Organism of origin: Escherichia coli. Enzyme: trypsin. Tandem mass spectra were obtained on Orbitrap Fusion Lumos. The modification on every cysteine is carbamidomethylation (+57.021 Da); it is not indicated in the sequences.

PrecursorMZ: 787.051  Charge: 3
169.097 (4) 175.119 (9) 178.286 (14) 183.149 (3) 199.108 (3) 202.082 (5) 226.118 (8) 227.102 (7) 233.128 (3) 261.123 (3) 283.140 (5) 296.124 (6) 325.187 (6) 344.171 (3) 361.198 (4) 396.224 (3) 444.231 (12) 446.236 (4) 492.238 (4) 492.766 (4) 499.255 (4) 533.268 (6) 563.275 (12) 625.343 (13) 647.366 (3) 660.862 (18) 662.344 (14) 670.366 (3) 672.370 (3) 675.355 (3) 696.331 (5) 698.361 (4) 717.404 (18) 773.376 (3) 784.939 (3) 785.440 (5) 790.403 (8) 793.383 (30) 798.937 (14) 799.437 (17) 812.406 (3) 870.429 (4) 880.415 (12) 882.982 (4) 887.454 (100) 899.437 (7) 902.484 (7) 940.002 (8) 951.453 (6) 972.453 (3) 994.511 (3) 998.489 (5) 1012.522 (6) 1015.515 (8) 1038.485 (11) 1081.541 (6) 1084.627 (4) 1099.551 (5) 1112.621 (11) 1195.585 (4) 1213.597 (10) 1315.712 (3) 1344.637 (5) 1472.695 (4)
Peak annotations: 175.119: y1 +R, 361.198: y2 +W, 492.238: y3 +M, 563.275: y4 +A, 662.344: y5 +V, 790.403: y6 +Q, 887.454: y7 +P, 444.231: y7++, 1015.515: y8 +Q, 698.361: b7, 812.406: b8 +N, 899.437: b9 +S, 1012.522: b10 +L, 1099.551: b11 +S, 1213.597: b12 +N, 1344.637: b13 +M, 1472.695: b14 +Q, 344.171: y2-NH3, 773.376: y6-NH3, 870.429: y7-NH3, 998.489: y8-NH3, 994.511: b10-H2O, 1081.541: b11-H2O, 1195.585: b12-H2O, 670.366: a7, 202.082: internal NS, 226.118: internal QP, 325.187: internal PQV, 396.224: internal PQVA
ID: AGLGYVHNSLSNMQPQVAMWR - 99%
Bond coverage: 14 of 20
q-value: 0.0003
Species: Escherichia coli
Measured neutral mass: 2358.131 Da
Order not shown by the fragments: A1-H7